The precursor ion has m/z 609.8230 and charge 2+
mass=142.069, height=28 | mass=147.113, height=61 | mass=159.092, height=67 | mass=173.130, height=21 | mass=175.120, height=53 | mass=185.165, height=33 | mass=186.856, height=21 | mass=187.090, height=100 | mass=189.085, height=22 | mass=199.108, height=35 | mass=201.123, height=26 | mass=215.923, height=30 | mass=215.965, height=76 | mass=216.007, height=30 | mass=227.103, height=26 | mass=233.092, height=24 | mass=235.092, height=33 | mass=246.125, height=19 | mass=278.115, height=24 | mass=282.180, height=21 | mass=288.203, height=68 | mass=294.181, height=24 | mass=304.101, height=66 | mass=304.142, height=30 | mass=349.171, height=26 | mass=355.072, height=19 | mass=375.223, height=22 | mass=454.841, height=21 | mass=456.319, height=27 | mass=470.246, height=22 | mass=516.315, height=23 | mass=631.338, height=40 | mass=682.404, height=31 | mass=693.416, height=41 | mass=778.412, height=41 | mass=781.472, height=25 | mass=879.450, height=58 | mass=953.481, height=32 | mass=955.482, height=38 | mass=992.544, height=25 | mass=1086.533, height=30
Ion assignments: y1 (175.120), y2 (288.203), y4 (516.315), y5 (631.338), y6 (778.412), y7 (879.450), y8 (992.544), b2 (227.103), a2 (199.108)
Proposed peptide: EPITFDLDIR (confidence 99%)
Modifications: none | Error: +1.8 ppm | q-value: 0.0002 | Protein's organism: Bos taurus | Observed mass: 1217.631 Da

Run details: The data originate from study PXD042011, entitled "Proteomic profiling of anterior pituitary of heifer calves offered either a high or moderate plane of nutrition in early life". The material is from Bos taurus. The sample: material: anterior pituitary; time: 21 weeks of age. The proteins had been digested by trypsin. The instrument in this experiment was Q Exactive HF; ions were fragmented by HCD.